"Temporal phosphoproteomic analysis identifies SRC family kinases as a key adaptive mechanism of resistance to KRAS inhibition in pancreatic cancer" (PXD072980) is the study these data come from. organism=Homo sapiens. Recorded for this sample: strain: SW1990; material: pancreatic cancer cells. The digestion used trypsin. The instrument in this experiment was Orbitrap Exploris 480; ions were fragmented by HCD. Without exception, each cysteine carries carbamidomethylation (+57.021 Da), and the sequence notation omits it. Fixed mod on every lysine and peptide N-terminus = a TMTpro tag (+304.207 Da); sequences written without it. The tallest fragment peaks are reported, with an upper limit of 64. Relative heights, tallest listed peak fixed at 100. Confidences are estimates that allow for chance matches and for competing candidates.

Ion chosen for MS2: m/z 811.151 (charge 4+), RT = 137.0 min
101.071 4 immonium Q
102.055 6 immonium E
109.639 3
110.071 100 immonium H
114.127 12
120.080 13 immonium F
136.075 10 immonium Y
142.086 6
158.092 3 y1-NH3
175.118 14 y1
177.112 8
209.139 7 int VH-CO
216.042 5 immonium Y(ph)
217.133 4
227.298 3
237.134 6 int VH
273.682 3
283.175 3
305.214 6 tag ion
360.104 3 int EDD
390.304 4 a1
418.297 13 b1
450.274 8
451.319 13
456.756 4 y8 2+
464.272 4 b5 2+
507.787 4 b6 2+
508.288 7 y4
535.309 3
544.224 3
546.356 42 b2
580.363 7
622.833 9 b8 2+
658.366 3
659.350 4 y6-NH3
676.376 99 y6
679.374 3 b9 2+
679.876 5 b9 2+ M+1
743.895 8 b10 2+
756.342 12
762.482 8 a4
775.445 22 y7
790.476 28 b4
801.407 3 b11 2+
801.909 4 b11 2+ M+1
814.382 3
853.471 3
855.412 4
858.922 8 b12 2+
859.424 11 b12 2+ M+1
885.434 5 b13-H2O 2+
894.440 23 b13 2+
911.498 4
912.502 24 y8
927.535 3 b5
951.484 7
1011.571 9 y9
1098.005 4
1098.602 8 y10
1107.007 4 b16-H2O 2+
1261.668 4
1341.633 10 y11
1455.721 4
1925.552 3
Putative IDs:
1) LQPFHSTELEDDAIY(ph)SVHVPAGLYR - 0.99
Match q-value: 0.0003 | Protein: ARF GTPase-activating protein GIT1 (GIT1, Q9Y2X7) | Position in protein: 531-555 | Species: Homo sapiens | Neutral mass: 3240.575 Da | Order taken from the database: P3-F4, T7-E8, P20-A21, G22-Y24